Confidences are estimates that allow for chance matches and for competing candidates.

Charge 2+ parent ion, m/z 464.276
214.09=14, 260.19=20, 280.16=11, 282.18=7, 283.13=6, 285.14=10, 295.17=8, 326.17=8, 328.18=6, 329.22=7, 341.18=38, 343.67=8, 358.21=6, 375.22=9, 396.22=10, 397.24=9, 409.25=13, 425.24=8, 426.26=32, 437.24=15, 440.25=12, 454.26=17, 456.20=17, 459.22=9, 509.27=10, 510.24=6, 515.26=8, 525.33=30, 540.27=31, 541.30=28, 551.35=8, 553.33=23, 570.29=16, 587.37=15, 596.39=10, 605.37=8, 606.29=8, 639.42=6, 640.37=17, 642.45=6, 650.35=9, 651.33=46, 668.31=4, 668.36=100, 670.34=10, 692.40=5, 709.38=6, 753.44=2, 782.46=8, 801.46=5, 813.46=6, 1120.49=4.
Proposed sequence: GSVPIVN[+0.9840]LK
Probability: 80%
Fragment assignments: {"260.19": "y2", "328.18": "int(IVN[+0.9840])", "341.18": "b4", "375.22": "y3", "397.24": "int(SVPI)", "426.26": "a5", "454.26": "b5", "525.33": "a6", "553.33": "b6", "587.37": "y5", "650.35": "b7-H2O", "651.33": "b7-NH3", "668.36": "b7"}

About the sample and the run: The sample was sourced from Mus musculus. Conditions of this sample: material: sperm from caudal epididymis; time: 8 weeks old; multiplexed genotypes: Tmem232 knockout and wild type. Proteolysis was carried out with trypsin. The instrument in this experiment was timsTOF Pro. Where isotope peaks gave a fragment's charge, it was converted to its singly charged m/z.